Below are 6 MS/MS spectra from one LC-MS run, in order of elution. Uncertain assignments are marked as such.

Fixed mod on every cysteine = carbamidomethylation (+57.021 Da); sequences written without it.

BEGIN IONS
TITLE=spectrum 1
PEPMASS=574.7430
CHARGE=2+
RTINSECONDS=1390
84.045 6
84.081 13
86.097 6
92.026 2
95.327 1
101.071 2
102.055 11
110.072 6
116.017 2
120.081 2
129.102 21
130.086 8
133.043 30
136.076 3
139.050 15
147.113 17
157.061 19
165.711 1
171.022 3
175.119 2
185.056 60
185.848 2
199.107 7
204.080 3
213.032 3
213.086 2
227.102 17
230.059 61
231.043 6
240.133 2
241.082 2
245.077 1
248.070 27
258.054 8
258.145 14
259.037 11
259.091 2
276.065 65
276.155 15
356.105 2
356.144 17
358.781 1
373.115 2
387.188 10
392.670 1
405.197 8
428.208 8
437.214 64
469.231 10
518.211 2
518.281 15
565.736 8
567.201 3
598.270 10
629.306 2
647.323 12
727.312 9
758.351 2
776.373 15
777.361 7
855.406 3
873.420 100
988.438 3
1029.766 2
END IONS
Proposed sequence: CDPEELEEK 0.99
Peak annotations:
84.045 immonium E-H2O
84.081 immonium K-NH3
86.097 immonium L/I
102.055 immonium E
129.102 y1-H2O+
130.086 y1-NH3+
133.043 a1+
147.113 y1+
199.107 internal-PE-CO
213.086 internal-DP
227.102 internal-PE
241.082 internal-EE-H2O
248.070 a2+
258.054 b2-H2O+
258.145 y2-H2O+
259.091 internal-EE
276.065 b2+
276.155 y2+
356.144 internal-PEE
373.115 b3+
387.188 y3-H2O+
405.197 y3+
428.208 y7-H2O++
437.214 y7++
469.231 internal-PEEL
518.281 y4+
565.736 parent-H2O++
598.270 internal-PEELE
629.306 y5-H2O+
647.323 y5+
727.312 internal-PEELEE
758.351 y6-H2O+
776.373 y6+
855.406 y7-H2O+
873.420 y7+
988.438 y8+

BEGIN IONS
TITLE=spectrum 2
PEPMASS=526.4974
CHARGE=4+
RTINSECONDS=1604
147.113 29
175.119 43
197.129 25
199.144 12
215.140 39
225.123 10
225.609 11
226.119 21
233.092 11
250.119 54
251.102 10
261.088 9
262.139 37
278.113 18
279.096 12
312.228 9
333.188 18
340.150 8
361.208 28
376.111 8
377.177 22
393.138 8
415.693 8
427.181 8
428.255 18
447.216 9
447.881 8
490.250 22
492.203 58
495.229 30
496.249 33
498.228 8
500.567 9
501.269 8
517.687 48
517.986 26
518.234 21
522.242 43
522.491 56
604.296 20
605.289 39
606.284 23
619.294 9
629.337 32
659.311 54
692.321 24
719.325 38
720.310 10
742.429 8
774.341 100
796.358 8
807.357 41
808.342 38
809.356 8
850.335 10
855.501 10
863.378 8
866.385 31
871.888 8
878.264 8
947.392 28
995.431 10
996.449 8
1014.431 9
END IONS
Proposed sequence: KNN[Deamidated]HQEDKIEFDNEVDK 0.70; KN[Deamidated]NHQEDKIEFDNEVDK 0.25
Peak annotations, taking the likeliest candidate:
147.113 y1+
226.119 b2-NH3+
262.139 y2+
361.208 y3+
490.250 y4+
495.229 b4+
498.228 b8++
500.567 b12+++
522.242 parent-NH3++++
522.491 parent-NH3++++ iso1
604.296 y5+
605.289 b5-H2O+
619.294 b10++
719.325 y6+
796.358 y13-NH3++
807.357 b13++
850.335 b7-NH3+
863.378 b14-NH3++
866.385 y7+
871.888 b14++
995.431 y8+

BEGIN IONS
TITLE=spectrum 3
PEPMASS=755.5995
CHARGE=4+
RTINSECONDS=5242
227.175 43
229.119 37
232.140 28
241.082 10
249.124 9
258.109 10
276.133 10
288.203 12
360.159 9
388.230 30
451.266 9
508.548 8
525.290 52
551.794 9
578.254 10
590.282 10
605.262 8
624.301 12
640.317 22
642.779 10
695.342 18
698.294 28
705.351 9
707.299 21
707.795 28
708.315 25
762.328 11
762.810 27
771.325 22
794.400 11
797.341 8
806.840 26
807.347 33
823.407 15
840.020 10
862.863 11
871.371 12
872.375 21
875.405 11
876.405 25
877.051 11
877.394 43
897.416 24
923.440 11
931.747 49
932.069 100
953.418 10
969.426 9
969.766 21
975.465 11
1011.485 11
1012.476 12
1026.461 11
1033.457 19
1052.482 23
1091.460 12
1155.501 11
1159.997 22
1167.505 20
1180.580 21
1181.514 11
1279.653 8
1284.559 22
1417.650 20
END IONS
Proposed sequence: LLFQEAHN[Deamidated]GPAVEAQEEEEEQDHGVGR 0.90; LLFQ[Deamidated]EAHNGPAVEAQEEEEEQDHGVGR 0.10
Peak annotations, taking the likeliest candidate:
227.175 b2+
229.119 internal-VE
232.140 y2+
258.109 internal-QE
276.133 internal-FQ
388.230 y4+
525.290 y5+
578.254 y10++
640.317 y6+
642.779 y11++
695.342 b13-H2O++
698.294 y12-H2O++
707.299 y12++
707.795 y12++ iso1
762.328 y13-H2O++
762.810 y13-NH3++
771.325 y13++
806.840 y14++
807.347 y14++ iso1
840.020 y23+++
871.371 y15++
897.416 y8+
969.426 y26+++
969.766 y26+++ iso1
1011.485 b9+
1026.461 y9+
1033.457 y19++
1155.501 y10+
1181.514 b21-H2O++

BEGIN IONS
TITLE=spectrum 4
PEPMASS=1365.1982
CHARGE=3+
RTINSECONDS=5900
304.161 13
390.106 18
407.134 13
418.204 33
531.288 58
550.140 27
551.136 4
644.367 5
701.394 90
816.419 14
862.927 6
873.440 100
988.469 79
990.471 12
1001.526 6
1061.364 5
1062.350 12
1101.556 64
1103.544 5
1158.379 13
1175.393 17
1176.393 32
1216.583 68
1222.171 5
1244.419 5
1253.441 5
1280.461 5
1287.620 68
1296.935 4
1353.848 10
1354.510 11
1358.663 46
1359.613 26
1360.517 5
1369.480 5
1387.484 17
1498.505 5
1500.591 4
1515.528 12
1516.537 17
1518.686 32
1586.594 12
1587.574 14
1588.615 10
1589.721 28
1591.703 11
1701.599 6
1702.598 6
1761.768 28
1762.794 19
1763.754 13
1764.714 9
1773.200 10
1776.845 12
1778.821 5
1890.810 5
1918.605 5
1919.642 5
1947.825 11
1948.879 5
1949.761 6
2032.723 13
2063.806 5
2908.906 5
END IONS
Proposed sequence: CDNCPYNHNPDQADTDNN[Deamidated]GEGDACAADIDGDGILNER 0.65; CDNCPYNHNPDQADTDN[Deamidated]NGEGDACAADIDGDGILNER 0.25; CDNCPYNHNPDQ[Deamidated]ADTDNNGEGDACAADIDGDGILNER 0.05
Peak annotations, taking the likeliest candidate:
304.161 y2+
390.106 b3+
418.204 y3+
531.288 y4+
550.140 b4+
644.367 y5+
701.394 y6+
816.419 y7+
873.440 y8+
988.469 y9+
1061.364 b8+
1101.556 y10+
1158.379 b9-NH3+
1175.393 b9+
1216.583 y11+
1244.419 b22-NH3++
1287.620 y12+
1358.663 y13+
1369.480 b11-H2O+
1387.484 b11+
1498.505 b12-NH3+
1515.528 b12+
1516.537 b12+ iso1
1518.686 y14+
1586.594 b13+
1589.721 y15+
1701.599 b14+
1702.598 b14+ iso1
1761.768 y17+
1890.810 y18+
1947.825 y19+

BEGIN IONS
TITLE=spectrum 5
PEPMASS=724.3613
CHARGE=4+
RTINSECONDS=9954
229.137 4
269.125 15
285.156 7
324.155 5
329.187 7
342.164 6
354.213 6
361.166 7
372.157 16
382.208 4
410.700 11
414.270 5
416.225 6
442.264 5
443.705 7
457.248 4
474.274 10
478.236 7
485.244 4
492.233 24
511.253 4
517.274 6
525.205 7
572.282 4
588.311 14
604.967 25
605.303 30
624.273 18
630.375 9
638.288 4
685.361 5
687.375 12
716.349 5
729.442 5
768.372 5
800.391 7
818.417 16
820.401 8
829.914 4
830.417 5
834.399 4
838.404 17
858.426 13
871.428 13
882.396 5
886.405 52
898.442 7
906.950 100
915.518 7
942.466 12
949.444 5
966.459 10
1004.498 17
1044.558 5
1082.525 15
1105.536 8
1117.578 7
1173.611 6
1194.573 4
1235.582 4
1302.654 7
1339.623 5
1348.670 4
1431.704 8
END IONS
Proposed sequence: N[Deamidated]NASHVVYPVPGNLEEEEWVRPVMK 0.55; NN[Deamidated]ASHVVYPVPGNLEEEEWVRPVMK 0.45
Peak annotations, taking the likeliest candidate:
269.125 internal-PGN
285.156 internal-GNL
382.208 internal-PGNL
443.705 b8++
457.248 y4-NH3+
474.274 y4+
492.233 b9++
511.253 internal-PGNLE
525.205 b5+
604.967 y15+++
605.303 y15+++ iso1
624.273 b6+
630.375 y5+
716.349 y11++
729.442 y6+
829.914 y13++
830.417 y13++ iso1
858.426 y14++
886.405 b8+
898.442 y15-NH3++
906.950 y15++
915.518 y7+
1044.558 y8+
1082.525 b10+
1173.611 y9+
1302.654 y10+
1431.704 y11+

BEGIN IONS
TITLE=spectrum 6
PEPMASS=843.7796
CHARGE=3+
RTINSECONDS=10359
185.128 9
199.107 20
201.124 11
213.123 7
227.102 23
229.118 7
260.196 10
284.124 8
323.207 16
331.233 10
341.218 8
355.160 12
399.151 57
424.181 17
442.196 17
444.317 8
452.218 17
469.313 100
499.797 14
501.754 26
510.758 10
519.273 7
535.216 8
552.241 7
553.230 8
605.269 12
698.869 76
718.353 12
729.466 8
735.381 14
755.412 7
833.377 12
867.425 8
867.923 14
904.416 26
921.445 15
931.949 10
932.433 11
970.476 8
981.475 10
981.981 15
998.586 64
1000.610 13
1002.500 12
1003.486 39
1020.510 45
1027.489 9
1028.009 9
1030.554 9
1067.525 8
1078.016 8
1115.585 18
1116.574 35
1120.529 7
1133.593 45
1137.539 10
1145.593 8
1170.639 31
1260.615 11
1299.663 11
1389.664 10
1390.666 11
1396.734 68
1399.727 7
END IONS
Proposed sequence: QAAVDHIN[Deamidated]AVIPEGDPENTLLALK 0.90
Peak annotations:
185.128 internal-LA
199.107 internal-PE-CO
201.124 internal-IN[Deamidated]-CO
227.102 internal-PE
229.118 internal-IN[Deamidated]
260.196 y2+
284.124 internal-PEG
331.233 y3+
399.151 internal-PEGD
442.196 internal-PENT
444.317 y4+
452.218 b9-H2O++
499.797 y9++
501.754 b10-H2O++
510.758 b10++
605.269 b6-NH3+
698.869 y13++
718.353 b7-NH3+
735.381 b7+
755.412 y14++
833.377 b8-NH3+
904.416 b9-NH3+
921.445 b9+
998.586 y9+
1002.500 b10-H2O+
1003.486 b10-NH3+
1020.510 b10+
1115.585 b11-H2O+
1116.574 b11-NH3+
1133.593 b11+
1170.639 y11+
1396.734 y13+

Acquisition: The sample was prepared from Homo sapiens. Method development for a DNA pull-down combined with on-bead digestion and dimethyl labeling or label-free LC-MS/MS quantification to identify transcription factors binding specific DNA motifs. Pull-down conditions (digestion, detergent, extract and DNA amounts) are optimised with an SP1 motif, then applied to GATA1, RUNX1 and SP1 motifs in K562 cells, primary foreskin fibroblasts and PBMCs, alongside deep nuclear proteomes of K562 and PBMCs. Digestion of the proteins employed trypsin. Fragmentation by HCD.